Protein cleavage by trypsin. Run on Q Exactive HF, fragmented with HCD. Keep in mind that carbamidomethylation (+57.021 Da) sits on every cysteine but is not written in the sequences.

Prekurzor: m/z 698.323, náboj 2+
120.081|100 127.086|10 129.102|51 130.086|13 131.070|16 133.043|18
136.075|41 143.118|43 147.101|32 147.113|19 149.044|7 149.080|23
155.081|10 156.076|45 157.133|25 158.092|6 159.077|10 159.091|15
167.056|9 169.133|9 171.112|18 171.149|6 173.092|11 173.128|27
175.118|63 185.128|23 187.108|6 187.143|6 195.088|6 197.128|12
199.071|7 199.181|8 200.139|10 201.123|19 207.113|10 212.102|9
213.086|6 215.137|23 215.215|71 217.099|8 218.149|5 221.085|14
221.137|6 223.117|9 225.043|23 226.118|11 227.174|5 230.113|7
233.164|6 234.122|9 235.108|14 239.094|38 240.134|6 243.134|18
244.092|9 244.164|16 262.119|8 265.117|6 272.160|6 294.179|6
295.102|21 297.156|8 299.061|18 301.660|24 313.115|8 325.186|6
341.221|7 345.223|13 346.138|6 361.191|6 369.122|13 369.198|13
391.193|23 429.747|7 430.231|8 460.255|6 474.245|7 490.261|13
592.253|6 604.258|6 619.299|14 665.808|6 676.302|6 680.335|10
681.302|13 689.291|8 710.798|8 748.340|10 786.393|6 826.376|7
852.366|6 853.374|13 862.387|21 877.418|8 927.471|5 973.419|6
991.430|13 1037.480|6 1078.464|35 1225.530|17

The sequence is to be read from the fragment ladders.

Precursor (2+) at m/z 698.323: neutral mass 1394.631 Da.

y ions read from the C-terminal end; the starting point is water plus a proton (19.018):
y1 175.118: +156.100 = R
y3 391.193: +216.075 = a mass that would fit D + T, or E + S
y4 490.261: +99.068 = V
y5 619.299: +129.038 = E
y6 748.340: +129.041 = E
y7 862.387: +114.047 = N
y8 991.430: +129.043 = E
y9 1078.464: +87.034 = S
y10 1225.530: +147.066 = F
Interval from the last y ion to the full peptide (MH+): 170.11 = a mass that would fit A + V, or G + L/I

That gives [170.11]FSENEEV[216.075]R; these steps do not settle the rest.

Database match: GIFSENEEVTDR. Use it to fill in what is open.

- GI: calculated 170.106, observed 170.11
- TD: calculated 216.075, observed 216.075
Its calculated mass is 1394.631 Da, and the precursor gives 1394.631.

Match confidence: 99%
Peak annotations: [(120.081, "F immonium"), (143.118, "a2"), (158.092, "y1-NH3"), (171.112, "b2"), (175.118, "y1"), (391.193, "y3"), (490.261, "y4"), (604.258, "y10-H2O++"), (619.299, "y5"), (748.340, "y6"), (862.387, "y7"), (973.419, "y8-H2O"), (991.430, "y8"), (1078.464, "y9"), (1225.530, "y10")]